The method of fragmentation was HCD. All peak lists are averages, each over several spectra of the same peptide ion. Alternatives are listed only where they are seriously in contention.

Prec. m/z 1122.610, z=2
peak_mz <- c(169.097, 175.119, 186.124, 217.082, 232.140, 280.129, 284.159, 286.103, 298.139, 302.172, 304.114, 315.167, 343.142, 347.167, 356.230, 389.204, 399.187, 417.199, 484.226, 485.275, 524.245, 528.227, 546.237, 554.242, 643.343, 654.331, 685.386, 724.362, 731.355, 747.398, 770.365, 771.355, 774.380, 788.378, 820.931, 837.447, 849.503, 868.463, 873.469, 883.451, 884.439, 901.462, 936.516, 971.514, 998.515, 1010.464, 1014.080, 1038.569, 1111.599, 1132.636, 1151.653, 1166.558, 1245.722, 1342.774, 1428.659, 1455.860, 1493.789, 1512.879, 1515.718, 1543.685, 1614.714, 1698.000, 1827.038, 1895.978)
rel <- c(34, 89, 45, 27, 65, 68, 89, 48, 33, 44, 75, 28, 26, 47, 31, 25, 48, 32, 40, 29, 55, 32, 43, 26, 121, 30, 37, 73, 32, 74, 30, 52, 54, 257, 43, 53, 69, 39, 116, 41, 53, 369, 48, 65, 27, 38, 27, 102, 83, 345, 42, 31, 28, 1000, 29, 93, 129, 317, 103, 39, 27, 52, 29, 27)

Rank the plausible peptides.
1) TDSIEK(cm)GLPIPVVITVYADR [0.99]

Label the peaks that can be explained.
y1 at 175.12 | y4 at 524.25 | y6 at 724.36 | y7 at 837.45 | y8 at 936.52 | y10 at 1132.64 | y11 at 1245.72 | y12 at 1342.77 | y13 at 1455.86 | y14 at 1512.88 | b2 at 217.08 | b3 at 304.11 | b4 at 417.20 | b5 at 546.24 | b3-H2O at 286.10 | b4-H2O at 399.19 | b5-H2O at 528.23 | b7-H2O at 771.36 | b8-H2O at 884.44 | a4 at 389.20